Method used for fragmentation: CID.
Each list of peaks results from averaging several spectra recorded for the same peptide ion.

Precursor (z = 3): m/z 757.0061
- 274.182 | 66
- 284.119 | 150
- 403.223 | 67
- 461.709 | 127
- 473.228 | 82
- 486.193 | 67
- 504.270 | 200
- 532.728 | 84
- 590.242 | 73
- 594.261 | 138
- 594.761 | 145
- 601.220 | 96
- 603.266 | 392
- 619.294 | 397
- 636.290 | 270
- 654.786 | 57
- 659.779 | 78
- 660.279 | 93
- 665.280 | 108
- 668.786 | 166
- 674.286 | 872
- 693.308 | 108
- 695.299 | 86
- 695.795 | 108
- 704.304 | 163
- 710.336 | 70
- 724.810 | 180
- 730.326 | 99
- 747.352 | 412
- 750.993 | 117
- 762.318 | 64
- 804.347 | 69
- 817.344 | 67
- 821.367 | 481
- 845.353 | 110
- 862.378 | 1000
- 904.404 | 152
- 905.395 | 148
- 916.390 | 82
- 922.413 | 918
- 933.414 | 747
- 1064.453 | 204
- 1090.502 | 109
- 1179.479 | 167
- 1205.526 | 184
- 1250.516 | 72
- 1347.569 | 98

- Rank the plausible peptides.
  KENTYGQTPADMADQDTEVR (prob. 99%)

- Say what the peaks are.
  274.182,y2
284.119,int PAD
403.223,y3
461.709,b8 2+
473.228,b4
486.193,int PADMA
504.270,y4
532.728,y9 2+
590.242,y10 2+
594.261,b11-H2O 2+
594.761,b11-H2O 2+ iso1
601.220,int PADMAD
603.266,b11 2+
619.294,y5
636.290,b5
659.779,b12-H2O 2+
660.279,b12-NH3 2+
665.280,y12-H2O 2+
668.786,b12 2+
674.286,y12 2+
693.308,b6
695.299,b13-H2O 2+
695.795,b13-NH3 2+
704.304,b13 2+
724.810,y13 2+
730.326,y6-NH3
747.352,y6
750.993,parent-H2O 3+
804.347,b7-NH3
817.344,y15 2+
821.367,b7
845.353,y7-NH3
862.378,y7
904.404,b8-H2O
905.395,b8-NH3
916.390,y8-NH3
922.413,b8
933.414,y8
1064.453,y9
1090.502,b10
1179.479,y10
1205.526,b11
1250.516,y11
1347.569,y12

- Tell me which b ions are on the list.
  b4, b5, b6, b7, b8, b10, b11, b12 and b13.